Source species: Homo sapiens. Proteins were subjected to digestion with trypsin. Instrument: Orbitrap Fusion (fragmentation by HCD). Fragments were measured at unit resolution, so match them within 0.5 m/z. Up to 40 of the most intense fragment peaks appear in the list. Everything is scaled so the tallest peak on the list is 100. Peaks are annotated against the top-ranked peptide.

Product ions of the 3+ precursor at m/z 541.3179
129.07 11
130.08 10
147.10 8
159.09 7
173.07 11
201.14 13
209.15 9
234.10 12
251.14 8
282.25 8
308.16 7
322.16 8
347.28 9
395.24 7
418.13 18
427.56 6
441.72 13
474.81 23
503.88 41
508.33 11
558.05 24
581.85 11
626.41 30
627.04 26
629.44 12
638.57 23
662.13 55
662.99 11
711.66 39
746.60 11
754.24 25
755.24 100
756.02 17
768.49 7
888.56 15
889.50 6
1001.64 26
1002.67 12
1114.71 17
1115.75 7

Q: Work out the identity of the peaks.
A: 129.07 is y1-H2O; 147.10 is y1; 201.14 is b2; 234.10 is y2; 282.25 is b3-H2O; 347.28 is y3; 418.13 is y11^3; 441.72 is y12^3; 474.81 is y13^3; 503.88 is y14^3; 508.33 is b5; 558.05 is y10^2; 626.41 is y11^2; 629.44 is b12-H2O^2; 638.57 is b12^2; 662.13 is y12^2; 711.66 is y13^2; 746.60 is y6 or y14-NH3^2; 755.24 is y14^2; 888.56 is y8; 889.50 is y8 13C; 1001.64 is y9; 1002.67 is y9 13C; 1114.71 is y10; 1115.75 is y10 13C

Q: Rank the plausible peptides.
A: ISVAHLLAARQDLSK, confident

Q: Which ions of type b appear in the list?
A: b2, b5 and b12.

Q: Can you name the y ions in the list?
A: y1, y2, y3, y8, y9, y10, y11, y12, y13 and y14.

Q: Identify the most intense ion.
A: m/z 755.24 is due to y14^2, that is, the last 14 residues (SVAHLLAARQDLSK), charge 2+.